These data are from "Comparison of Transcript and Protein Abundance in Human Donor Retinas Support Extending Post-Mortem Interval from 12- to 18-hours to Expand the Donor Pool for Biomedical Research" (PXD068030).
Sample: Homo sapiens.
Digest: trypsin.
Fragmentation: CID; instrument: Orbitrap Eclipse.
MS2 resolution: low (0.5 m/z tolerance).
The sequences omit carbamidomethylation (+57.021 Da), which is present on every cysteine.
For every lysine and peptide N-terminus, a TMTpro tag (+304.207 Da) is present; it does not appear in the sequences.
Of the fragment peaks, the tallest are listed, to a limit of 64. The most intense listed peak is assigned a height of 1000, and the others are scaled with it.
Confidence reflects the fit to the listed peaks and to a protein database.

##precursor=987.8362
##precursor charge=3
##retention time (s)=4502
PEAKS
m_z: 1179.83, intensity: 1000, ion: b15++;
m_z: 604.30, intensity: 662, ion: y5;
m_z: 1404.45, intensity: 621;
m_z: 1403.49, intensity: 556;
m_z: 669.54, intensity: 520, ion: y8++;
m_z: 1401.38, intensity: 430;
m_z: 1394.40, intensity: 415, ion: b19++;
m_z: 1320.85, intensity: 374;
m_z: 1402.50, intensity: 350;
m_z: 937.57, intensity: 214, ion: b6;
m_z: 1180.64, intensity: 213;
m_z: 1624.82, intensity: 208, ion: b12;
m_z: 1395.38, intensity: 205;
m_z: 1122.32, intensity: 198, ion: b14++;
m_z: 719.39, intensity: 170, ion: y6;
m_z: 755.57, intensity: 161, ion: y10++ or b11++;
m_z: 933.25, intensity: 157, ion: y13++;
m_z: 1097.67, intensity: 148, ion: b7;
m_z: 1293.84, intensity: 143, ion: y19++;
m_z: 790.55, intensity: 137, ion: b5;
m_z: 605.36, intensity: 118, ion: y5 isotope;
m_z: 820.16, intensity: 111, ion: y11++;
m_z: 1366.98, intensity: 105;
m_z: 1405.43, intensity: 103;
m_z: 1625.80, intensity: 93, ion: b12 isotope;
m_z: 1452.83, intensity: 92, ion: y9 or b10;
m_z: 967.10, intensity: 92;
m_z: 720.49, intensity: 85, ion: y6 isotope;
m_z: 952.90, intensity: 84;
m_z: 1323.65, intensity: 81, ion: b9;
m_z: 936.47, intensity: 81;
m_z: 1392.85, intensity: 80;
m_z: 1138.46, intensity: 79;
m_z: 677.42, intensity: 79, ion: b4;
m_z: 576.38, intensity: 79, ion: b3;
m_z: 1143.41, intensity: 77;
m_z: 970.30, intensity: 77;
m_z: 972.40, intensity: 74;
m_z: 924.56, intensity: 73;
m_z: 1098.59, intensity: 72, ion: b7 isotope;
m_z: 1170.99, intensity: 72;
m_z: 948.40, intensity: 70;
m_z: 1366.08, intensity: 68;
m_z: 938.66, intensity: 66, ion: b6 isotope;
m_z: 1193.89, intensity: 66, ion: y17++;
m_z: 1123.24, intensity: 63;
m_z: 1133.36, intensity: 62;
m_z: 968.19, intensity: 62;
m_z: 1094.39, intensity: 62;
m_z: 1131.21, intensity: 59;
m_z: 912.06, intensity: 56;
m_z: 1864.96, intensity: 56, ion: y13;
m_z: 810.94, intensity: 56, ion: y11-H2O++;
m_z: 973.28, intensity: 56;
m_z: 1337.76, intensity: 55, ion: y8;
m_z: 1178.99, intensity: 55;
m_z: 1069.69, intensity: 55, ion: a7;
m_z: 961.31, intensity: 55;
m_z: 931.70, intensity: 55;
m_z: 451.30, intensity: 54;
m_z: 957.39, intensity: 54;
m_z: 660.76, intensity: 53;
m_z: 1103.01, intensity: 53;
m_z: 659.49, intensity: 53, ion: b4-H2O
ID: ASLTLFCPEEGDWKN[Deamidated]SNLDR (85%); ASLTLFCPEEGDWKNSN[Deamidated]LDR (10%)
The peaks do not settle the modification site.
Elemental formula: C117[13C]14H203N29[15N]4O42S
Monoisotopic mass: 2960.4835 Da
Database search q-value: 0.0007
Protein's organism: Homo sapiens
Observed mass: 2960.487 Da
Stretches of unproven order: S2-L3, P8-E9, E10-D12, W13-K14, S16-D19